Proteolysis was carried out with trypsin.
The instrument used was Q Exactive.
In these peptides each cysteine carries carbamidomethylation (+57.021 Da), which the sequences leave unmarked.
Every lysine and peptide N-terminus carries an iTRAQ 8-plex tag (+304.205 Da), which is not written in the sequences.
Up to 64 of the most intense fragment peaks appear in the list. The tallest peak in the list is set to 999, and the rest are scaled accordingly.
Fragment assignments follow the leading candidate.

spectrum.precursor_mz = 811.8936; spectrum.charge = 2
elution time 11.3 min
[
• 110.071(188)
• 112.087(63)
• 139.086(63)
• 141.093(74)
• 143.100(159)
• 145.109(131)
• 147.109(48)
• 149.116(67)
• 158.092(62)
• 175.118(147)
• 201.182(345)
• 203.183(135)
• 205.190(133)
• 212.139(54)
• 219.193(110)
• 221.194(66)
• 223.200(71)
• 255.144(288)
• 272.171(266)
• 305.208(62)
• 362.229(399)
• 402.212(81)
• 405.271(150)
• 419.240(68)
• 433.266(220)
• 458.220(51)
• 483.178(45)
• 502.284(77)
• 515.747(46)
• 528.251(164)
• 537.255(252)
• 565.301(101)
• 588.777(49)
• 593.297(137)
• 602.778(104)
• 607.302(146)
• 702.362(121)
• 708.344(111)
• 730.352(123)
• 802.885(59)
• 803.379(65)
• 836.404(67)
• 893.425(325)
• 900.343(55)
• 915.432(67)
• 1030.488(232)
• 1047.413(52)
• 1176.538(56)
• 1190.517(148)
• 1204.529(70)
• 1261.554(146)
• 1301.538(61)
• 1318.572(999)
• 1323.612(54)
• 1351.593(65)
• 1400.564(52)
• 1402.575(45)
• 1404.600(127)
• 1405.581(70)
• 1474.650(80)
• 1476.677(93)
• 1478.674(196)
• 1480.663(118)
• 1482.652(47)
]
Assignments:
y1 175.118
y2 272.171
y3 419.240
y5 607.302
y6 708.344
y7 836.404
y8 893.425
y9 1030.488
y9^2 515.747
y10 1190.517
y11 1261.554
b1 362.229
b2 433.266
b3 593.297
b4 730.352
b6 915.432
b6^2 458.220
b8^2 537.255
b9 1204.529
b9^2 602.778
b10 1351.593
y1-17 158.092
y2-17 255.144
y3-17 402.212
b8-18^2 528.251
a2 405.271
a3 565.301
a4 702.362
a10 1323.612
p-18^2 802.885
p-17^2 803.379
internal-CHGQ 483.178
Imm-H 110.071
Imm-R-17 112.087
intact tag 305.208
Leading candidate: GACHGQTGMFPR
ID confidence: 99%
Chemical formula: C61[13C]7H107N22[15N]O19S2
Mass error: -2.1 ppm
Bond coverage: 11 of 11
Precursor neutral mass: 1621.773 Da